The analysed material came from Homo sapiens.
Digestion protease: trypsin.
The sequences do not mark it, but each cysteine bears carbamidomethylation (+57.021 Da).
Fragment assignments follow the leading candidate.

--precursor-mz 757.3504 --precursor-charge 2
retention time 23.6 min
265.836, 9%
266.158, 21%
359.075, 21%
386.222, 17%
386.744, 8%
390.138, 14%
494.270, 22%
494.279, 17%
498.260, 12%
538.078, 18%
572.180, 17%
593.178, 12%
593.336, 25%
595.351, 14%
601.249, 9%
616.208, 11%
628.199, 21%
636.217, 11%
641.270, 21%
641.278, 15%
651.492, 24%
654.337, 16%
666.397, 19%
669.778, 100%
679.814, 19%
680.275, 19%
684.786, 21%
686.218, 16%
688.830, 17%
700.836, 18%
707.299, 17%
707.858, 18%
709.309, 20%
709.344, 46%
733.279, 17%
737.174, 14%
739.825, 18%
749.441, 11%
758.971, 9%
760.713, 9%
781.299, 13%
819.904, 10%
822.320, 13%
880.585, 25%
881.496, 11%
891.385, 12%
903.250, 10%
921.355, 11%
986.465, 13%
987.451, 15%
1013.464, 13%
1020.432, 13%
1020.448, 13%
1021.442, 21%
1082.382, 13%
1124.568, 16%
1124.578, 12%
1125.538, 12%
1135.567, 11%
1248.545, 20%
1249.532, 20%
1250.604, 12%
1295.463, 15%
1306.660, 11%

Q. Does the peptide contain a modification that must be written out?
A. Yes, it is modified: phosphorylation on Y11.

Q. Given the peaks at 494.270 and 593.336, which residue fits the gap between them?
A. Delta = 99.066; match: valine (V) (residue mass 99.068).

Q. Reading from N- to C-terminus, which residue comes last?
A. Lysine, K.

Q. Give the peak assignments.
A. 593.336 is b5, 494.270 is b4, 266.158 is b2, 1248.545 is y10, 679.814 is y11-H2O 2+, 733.279 is y5, 688.830 is y11 2+, 1124.568 is b10, 390.138 is y2, 1020.432 is y8, 616.208 is y4-H2O, 921.355 is y7

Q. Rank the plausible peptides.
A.
1) HKLDVTSVEDY(+79.97)K (0.99)

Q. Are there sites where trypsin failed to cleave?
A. Total missed: 1 (after K2).

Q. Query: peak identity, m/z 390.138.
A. Ion: y2. m/z: 390.138. Corresponds to the last 2 residues (YK), charge 1+.

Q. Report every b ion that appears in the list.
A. b2, b4, b5 and b10.

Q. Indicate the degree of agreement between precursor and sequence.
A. Calculated m/z 757.3503 implies an error of +0.1 ppm.